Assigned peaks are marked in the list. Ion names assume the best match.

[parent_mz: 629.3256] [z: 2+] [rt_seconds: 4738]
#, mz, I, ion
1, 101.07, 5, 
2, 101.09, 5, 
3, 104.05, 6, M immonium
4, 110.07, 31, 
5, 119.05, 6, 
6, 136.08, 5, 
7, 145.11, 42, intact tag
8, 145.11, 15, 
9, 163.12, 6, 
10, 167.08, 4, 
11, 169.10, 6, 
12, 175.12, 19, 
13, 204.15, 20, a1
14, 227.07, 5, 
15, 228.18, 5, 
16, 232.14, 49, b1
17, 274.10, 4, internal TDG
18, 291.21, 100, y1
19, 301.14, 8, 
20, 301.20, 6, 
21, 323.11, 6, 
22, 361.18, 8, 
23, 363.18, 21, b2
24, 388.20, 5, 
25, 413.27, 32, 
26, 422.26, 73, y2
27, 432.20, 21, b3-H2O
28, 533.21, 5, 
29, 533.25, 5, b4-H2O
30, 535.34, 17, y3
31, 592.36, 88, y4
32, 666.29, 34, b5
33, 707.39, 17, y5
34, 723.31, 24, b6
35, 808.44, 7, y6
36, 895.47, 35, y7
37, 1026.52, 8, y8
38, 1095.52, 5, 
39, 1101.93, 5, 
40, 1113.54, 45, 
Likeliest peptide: [+144.1021]-SMSTDGLMK[+144.1021] (secure, 99%)
Monoisotopic mass: 1256.6348 Da | Intensity explained: 71% | Backbone bonds with an ion: 8 of 8 | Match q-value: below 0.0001 | From protein: Citrate synthase, mitochondrial (Cs, Q9CZU6) | Location: 451-459 | Measured neutral mass: 1256.637 Da | Order not shown by the fragments: none

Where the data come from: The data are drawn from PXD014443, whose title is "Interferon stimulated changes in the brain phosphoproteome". Taxon: Mus musculus. Sample conditions: material: primary astrocytes; extract: singly phosphorylated peptides; fraction: 2. The enzyme used for digestion was trypsin. Source instrument: Q Exactive.